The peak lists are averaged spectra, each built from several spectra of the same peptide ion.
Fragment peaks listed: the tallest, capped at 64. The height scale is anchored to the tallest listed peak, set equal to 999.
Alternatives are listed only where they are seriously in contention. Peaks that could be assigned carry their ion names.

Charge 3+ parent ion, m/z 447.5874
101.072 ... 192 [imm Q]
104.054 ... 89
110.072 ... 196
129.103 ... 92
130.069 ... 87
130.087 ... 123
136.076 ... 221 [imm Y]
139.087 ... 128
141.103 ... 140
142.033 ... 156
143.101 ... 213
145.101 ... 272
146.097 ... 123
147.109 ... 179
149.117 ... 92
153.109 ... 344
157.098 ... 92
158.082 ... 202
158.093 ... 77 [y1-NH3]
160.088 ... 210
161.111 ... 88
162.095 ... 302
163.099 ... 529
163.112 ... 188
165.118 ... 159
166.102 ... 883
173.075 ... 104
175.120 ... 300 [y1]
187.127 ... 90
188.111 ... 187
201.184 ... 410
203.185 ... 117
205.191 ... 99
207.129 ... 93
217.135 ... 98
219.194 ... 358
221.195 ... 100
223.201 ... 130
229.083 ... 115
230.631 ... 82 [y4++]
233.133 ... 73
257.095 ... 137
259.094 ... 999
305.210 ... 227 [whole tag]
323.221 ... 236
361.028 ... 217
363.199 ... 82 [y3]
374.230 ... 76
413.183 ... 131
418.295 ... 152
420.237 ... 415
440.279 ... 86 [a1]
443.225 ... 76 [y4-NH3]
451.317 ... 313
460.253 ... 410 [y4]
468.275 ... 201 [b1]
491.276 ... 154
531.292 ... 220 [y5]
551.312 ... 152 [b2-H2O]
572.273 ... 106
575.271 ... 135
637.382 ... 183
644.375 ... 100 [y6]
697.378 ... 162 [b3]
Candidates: {"(+304.21)-YTQIAPTSR": "99%"}
Chemical formula: C52[13C]7H97N16[15N]O18
Monoisotopic mass: 1339.7403 Da
Intensity explained: 20%
From protein: Trehalose-6-phosphate synthase (otsA, P31677)
Protein's organism: Escherichia coli
Order not fixed by the main ion series: T2-Q3, T7-S8

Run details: Material from Escherichia coli was analysed. Acquired with HCD fragmentation.